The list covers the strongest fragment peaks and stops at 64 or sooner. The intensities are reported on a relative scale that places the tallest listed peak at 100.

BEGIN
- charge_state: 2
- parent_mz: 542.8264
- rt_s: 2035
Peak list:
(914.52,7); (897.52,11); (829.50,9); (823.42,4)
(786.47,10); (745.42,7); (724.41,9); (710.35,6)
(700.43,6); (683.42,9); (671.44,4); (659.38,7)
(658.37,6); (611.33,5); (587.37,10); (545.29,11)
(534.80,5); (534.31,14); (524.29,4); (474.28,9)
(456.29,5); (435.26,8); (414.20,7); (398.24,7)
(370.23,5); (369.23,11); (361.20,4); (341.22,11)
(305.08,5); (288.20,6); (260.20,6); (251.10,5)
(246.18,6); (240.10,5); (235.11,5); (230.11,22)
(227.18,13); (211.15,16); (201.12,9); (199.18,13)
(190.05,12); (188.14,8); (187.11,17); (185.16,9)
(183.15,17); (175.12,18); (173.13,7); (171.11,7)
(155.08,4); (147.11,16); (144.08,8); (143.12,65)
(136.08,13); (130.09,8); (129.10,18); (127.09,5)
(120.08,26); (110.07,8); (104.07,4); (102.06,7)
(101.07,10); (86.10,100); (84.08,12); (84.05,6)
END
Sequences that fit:
#1 [+57.0215]-LQDAINILK - 65%
Ion assignments: 84.05 [imm(Q-NH3)], 84.08 [imm(K-NH3)], 86.10 [imm(L/I)], 101.07 [imm(Q)], 129.10 [y(1)-H2O+], 130.09 [y(1)-NH3+], 143.12 [a(1)+], 147.11 [y(1)+], 171.11 [b(1)+], 260.20 [y(2)+], 414.20 [b(3)+], 534.31 [prec-NH3++], 671.44 [y(6)+], 786.47 [y(7)+], 897.52 [y(8)-NH3+], 914.52 [y(8)+]

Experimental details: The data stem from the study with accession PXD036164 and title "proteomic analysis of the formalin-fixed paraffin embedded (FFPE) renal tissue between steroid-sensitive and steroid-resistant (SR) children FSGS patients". This one is from Homo sapiens. Sample conditions: material: kidney biopsy, formalin-fixed paraffin-embedded; clinical group: focal segmental glomerulosclerosis (children). enzyme=trypsin. Spectra from Q Exactive HF, fragmentation method HCD.